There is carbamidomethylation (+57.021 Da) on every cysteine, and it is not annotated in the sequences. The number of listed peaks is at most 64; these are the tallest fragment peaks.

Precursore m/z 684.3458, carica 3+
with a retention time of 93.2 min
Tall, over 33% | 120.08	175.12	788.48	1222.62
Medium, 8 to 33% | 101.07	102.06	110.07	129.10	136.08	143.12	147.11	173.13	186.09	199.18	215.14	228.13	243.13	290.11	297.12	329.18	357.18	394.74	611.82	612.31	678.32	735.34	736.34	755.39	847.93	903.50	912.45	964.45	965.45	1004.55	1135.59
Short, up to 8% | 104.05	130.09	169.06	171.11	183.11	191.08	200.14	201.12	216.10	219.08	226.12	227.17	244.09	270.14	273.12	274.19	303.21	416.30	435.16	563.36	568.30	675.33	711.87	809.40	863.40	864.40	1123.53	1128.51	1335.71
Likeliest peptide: GGLEGQSSISMTDPQFLKR (near certain, 99%)
Chemical formula: C87H143N25O30S
Mass error: +0.1 ppm
Explained intensity: 68%
Backbone bonds with an ion: 14 of 18
Source protein: Leucine-rich repeat-containing protein 7 (Lrrc7, Q80TE7)
Protein positions: 1150-1168
Taxon: Mus musculus
Neutral mass: 2050.016 Da
Order taken from the database: G1-L3, G5-Q6, P14-Q15
Fragment annotation:
101.07  imm Q
102.06  imm E
104.05  imm M
120.08  imm F
143.12  int GL-CO
171.11  int GL
173.13  int SI-CO
175.12  y1
183.11  int SI-H2O
186.09  int GQ
191.08  int SM-CO
200.14  a3
201.12  int SI
215.14  int LE-CO
216.10  int QS
219.08  int SM
226.12  int PQ
228.13  b3
243.13  int LE
273.12  int GQS
303.21  y2
329.18  a4
357.18  b4
394.74  y6++
416.30  y3
563.36  y4
568.30  y9++
611.82  y10++
711.87  y12++
755.39  y13++
788.48  y6
847.93  y15++
903.50  y7
912.45  y16++
1004.55  y8
1135.59  y9
1222.62  y10
1335.71  y11

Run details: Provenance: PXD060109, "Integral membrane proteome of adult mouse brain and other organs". Sample: Mus musculus. The sample: genotype: wild type; material: forebrain; extract: integral membrane fraction (carbonate-extracted); time: adult. Protease used: trypsin.